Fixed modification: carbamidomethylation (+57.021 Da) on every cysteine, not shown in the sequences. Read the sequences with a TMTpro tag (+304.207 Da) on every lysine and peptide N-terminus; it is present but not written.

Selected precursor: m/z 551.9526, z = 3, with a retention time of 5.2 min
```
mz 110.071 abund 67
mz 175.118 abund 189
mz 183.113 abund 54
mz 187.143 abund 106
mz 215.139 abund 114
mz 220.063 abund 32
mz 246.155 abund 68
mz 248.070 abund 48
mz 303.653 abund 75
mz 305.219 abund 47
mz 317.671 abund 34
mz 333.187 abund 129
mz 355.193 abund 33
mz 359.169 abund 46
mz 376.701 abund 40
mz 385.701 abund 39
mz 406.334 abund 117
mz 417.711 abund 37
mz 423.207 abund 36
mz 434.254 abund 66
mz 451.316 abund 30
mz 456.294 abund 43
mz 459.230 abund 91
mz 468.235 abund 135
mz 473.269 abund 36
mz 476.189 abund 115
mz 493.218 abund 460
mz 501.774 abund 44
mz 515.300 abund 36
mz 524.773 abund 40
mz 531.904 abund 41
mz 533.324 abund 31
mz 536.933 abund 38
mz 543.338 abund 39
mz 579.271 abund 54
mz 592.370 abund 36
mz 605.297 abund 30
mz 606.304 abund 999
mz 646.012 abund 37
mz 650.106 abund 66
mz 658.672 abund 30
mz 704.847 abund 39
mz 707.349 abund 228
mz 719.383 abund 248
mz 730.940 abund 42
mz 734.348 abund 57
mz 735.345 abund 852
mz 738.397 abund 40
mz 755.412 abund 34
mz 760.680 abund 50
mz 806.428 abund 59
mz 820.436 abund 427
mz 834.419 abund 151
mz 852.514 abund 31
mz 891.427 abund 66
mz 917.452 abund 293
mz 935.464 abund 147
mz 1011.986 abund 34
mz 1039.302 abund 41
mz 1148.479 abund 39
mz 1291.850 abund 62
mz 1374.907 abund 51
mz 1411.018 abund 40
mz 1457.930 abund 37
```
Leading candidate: EGDEVTLICSAR, 0.99
Molecular formula: C62[13C]7H117N17[15N]2O25S
Calculated mass: 1652.8364 Da
Mass error: -0.3 ppm
Share of listed intensity explained: 70%
From protein: Basal cell adhesion molecule (BCAM, P50895)
Location: 465-476
Protein's organism: Homo sapiens
Stretches of unproven order: G2-D3
Ions assigned:
b3	606.304
b4	735.345
y4	493.218
y7	820.436
b6-H2O	917.452
y6	719.383
a4	707.349
y1	175.118
b5	834.419
b6	935.464
y3	333.187
y4-NH3	476.189
internal-TL	215.139
internal-TL-CO	187.143
y5++	303.653
y2	246.155
b1	434.254
internal-CS	248.070
y9++	524.773
b2-H2O	473.269

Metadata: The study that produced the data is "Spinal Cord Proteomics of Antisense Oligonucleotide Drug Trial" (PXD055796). The analysed material came from Homo sapiens. The sample: run type: fraction series; material: spinal cord tissue; extract: high-pH reversed-phase peptide fraction; fraction: 43. Digestion enzyme: trypsin. Instrument: Orbitrap Astral, HCD.